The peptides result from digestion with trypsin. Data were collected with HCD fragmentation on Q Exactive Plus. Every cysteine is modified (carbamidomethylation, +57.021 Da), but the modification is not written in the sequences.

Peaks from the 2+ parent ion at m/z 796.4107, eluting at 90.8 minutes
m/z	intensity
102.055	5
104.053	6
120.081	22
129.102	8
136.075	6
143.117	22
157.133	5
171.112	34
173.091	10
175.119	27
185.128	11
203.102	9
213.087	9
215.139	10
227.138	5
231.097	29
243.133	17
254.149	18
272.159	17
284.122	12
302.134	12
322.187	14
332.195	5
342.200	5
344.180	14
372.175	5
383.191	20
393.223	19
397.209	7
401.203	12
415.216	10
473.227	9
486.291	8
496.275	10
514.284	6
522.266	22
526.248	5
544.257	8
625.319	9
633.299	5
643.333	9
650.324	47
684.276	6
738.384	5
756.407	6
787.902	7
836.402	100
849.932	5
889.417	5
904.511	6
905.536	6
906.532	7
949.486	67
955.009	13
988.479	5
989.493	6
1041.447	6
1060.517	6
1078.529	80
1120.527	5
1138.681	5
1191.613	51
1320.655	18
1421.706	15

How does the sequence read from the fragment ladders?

The neutral mass calculated from the precursor m/z 796.4107 and charge 2+ is 1590.807 Da.

Take water plus a proton (19.018) as the start and read the y series from the C-terminus:
y1 175.119: +156.101 = R
y2 322.187: +147.068 = F
y3 393.223: +71.036 = A
y4 522.266: +129.043 = E
y5 650.324: +128.058 = Q
y6 836.402: +186.078 = W
y7 949.486: +113.084 = L/I
y8 1078.529: +129.043 = E
y9 1191.613: +113.084 = L/I
y10 1320.655: +129.042 = E
y11 1421.706: +101.051 = T
How far from the last y ion to MH+? 170.11 = a gap (could be A + V, or G + L/I, in either order)

Reading from the N-terminal end, the b series starts at a proton (1.007):
b2 171.112: +170.105 = a gap (could be A + V, or G + L/I, in either order)
b3 272.159: +101.047 = T
b4 401.203: +129.044 = E
b5 514.284: +113.081 = L/I
b6 643.333: +129.049 = E
b7 756.407: +113.074 = L/I

These steps get as far as <gap 170.105>TELELWQEAFR, leaving the gaps open. I and L are not distinguished.

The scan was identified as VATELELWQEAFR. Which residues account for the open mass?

VA weighs 170.106, for the gap of 170.105.
Peptide mass: 1590.804 Da (calculated).

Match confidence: confident, 99%
Peak annotations: 836.402 y6 | 1078.529 y8 | 949.486 y7 | 1191.613 y9 | 650.324 y5 | 171.112 b2 | 231.097 internal-TE | 175.119 y1 | 522.266 y4 | 143.117 a2 | 120.081 imm. F | 383.191 b4-18 | 393.223 y3 | 1320.655 y10 | 254.149 b3-18 | 272.159 b3 | 243.133 internal-EL | 1421.706 y11 | 322.187 y2 | 344.180 internal-TEL | 284.122 internal-ATE-18 | 302.134 internal-ATE | 401.203 b4 | 215.139 internal-EL-28 | 415.216 internal-ATEL | 496.275 b5-18 | 173.091 internal-AT | 213.087 internal-TE-18 | 625.319 b6-18 | 203.102 internal-TE-28 | 643.333 b6 | 486.291 a5 | 756.407 b7 | 514.284 b5 | 1060.517 y8-18 | 633.299 y5-17 | 372.175 internal-ELE | 102.055 imm. E